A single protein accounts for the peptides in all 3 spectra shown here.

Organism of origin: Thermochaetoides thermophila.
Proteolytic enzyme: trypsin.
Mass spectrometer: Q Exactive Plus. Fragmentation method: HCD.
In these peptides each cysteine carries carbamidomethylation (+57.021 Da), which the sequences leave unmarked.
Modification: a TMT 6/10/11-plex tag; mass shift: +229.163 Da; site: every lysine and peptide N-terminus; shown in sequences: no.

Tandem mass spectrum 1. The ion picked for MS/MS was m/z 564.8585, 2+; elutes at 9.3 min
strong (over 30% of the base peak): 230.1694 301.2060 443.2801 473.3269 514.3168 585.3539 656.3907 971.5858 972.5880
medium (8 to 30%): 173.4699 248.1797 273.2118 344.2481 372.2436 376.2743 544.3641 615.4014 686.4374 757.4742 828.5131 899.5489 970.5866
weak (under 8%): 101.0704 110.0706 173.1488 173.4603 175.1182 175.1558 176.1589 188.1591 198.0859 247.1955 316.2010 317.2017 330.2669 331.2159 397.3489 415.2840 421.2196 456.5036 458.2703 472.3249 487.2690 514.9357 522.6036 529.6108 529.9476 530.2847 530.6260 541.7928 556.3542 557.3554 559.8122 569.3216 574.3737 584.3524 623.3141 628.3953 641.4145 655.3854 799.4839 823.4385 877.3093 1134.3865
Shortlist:
- AAAAAAPK	confident
Fragment ions: whole tag (230.1694), a1 (273.2118), b1 (301.2060), a2 (344.2481), b2 (372.2436), y1 (376.2743), a3 (415.2840), b3 (443.2801), y2 (473.3269), b4 (514.3168), y3 (544.3641), a5 (557.3554), b5 (585.3539), y4 (615.4014), a6 (628.3953), b6 (656.3907), y5 (686.4374), y6 (757.4742), y7 (828.5131)

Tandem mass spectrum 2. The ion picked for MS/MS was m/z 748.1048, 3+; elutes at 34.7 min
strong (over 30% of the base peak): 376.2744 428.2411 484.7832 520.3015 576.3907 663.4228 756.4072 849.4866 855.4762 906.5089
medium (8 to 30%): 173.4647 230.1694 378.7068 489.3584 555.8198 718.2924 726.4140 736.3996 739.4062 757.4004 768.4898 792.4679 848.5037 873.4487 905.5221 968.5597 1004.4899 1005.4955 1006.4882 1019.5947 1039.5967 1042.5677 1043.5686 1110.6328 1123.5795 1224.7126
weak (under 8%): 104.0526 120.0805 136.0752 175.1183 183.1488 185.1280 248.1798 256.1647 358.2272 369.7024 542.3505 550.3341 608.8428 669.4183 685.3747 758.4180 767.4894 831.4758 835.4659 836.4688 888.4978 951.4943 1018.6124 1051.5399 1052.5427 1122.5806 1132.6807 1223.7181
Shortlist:
- QPETAVLAALLGGQ[Deamidated]SSIK	confident
Fragment ions: LA internal (185.1280), whole tag (230.1694), LAA internal (256.1647), b1 (358.2272), y1 (376.2744), y2 (489.3584), y3 (576.3907), y4 (663.4228), b4 (685.3747), b5 (756.4072), y5 (792.4679), y6-H2O (831.4758), y6 (849.4866), b6 (855.4762), y7-H2O (888.4978), y7 (906.5089), b7 (968.5597), y8 (1019.5947), b8 (1039.5967), b9 (1110.6328), y9 (1132.6807), b10 (1223.7181), b10 13C (1224.7126)

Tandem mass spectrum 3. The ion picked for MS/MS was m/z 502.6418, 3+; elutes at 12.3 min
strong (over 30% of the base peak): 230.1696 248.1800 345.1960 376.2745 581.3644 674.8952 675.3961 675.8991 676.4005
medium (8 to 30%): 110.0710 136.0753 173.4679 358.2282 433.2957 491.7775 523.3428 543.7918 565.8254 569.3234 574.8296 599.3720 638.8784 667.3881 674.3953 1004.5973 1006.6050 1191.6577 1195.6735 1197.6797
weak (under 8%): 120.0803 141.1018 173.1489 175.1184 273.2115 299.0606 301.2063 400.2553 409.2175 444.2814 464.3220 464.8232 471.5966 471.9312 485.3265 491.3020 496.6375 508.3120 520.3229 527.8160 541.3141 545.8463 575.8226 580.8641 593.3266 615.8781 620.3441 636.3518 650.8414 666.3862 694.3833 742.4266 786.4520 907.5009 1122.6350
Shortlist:
- N[Deamidated]ALKEDK	confident
Fragment ions: whole tag (230.1696), b1 (345.1960), y1 (376.2745), y2 (491.3020), parent-H2O^3+ (496.6375), b5^2+ (508.3120), y5^2+ (545.8463), b6^2+ (565.8254), y6^2+ (581.3644), y3 (620.3441)

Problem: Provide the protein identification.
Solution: Cytochrome b-c1 complex subunit 2, mitochondrial (CTHT_0007240, G0RYM7, Chaetomium thermophilum).

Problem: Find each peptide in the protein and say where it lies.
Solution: AAAAAAPK (30-37), QPETAVLAALLGGQSSIK (284-301), NALKEDK (501-507).

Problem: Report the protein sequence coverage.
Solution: The peptides cover 33 of the 553 residues, i.e. 6%.